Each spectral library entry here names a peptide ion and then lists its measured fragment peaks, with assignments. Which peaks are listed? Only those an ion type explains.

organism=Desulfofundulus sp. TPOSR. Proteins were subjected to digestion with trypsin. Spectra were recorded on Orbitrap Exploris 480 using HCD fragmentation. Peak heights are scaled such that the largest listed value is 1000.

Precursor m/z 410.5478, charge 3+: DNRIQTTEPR
101.071, 205 = Q immonium
102.055, 114 = E immonium
112.088, 32 = R-NH3 immonium
136.590, 41 = y_2 2+
158.093, 40 = y_1-NH3
175.120, 197 = y_1
185.093, 53 = int(TT-H2O)
193.594, 70 = b_3 2+
203.105, 33 = int(TT)
231.098, 34 = int(TE)
254.160, 35 = y_2-H2O
255.146, 147 = y_2-NH3
271.152, 34 = int(NR)
272.173, 1000 = y_2
369.154, 54 = b_3-NH3
383.206, 51 = y_3-H2O
386.180, 457 = b_3
401.215, 172 = y_3
406.209, 31 = b_7-H2O 2+
471.269, 72 = a_4
482.241, 50 = b_4-NH3
491.781, 32 = y_8-H2O 2+
492.272, 47 = y_8-NH3 2+
499.264, 329 = b_4
500.785, 97 = y_8 2+
502.263, 388 = y_4
512.296, 32 = int(NRIQ)
557.802, 71 = y_9 2+
585.299, 36 = y_5-H2O
603.312, 477 = y_5
610.297, 34 = b_5-NH3
627.323, 156 = b_5
713.361, 41 = y_6-H2O
714.344, 135 = y_6-NH3
728.368, 40 = b_6
731.372, 73 = y_6
Confidence in the match: 99%

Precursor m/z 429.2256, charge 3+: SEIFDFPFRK
102.055, 65 = E immonium
120.081, 1000 = F immonium
129.103, 34 = y_1-H2O
130.086, 13 = y_1-NH3
147.113, 15 = y_1
189.088, 790 = a_2
199.072, 18 = b_2-H2O
215.139, 125 = int(EI-CO)
217.082, 502 = b_2
225.125, 14 = int(EI-H2O)
233.166, 324 = int(IF-CO)
235.109, 138 = int(FD-CO)
243.136, 32 = int(EI)
245.129, 17 = int(FP)
261.161, 98 = int(IF)
263.104, 210 = int(FD)
274.172, 184 = y_4 2+
286.189, 16 = y_2-NH3
303.215, 33 = y_2
312.156, 15 = b_3-H2O
330.168, 58 = b_3
347.707, 213 = y_5 2+
376.188, 177 = int(IFD)
401.228, 28 = int(PFR)
405.220, 56 = y_6 2+
410.172, 16 = int(FDF)
450.283, 139 = y_3
469.750, 19 = y_7-H2O 2+
470.252, 20 = y_7-H2O 2+ isotope
478.755, 294 = y_7 2+
529.328, 18 = y_4-H2O
530.312, 58 = y_4-NH3
535.298, 97 = y_8 2+
547.337, 932 = y_4
590.811, 36 = y_9-H2O 2+
677.381, 24 = y_5-NH3
694.406, 583 = y_5
791.426, 21 = y_6-H2O
792.412, 35 = y_6-NH3
809.434, 640 = y_6
956.502, 332 = y_7
Confidence in the match: 99%

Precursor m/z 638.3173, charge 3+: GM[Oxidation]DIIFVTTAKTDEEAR
104.053, 542 = M immonium
120.082, 298 = F immonium
141.066, 287 = b_2-CH4SO
175.120, 617 = y_1
205.065, 340 = b_2
320.092, 689 = b_3
342.205, 268 = int(DII)
561.276, 315 = y_10 2+
610.813, 245 = y_11 2+
684.341, 1000 = y_12 2+
720.323, 387 = y_6
740.890, 887 = y_13 2+
797.424, 290 = y_14 2+
848.414, 282 = y_7
854.942, 522 = y_15 2+
919.454, 390 = y_8
1020.501, 335 = y_9
1121.538, 720 = y_10
1220.606, 237 = y_11
Confidence in the match: 99%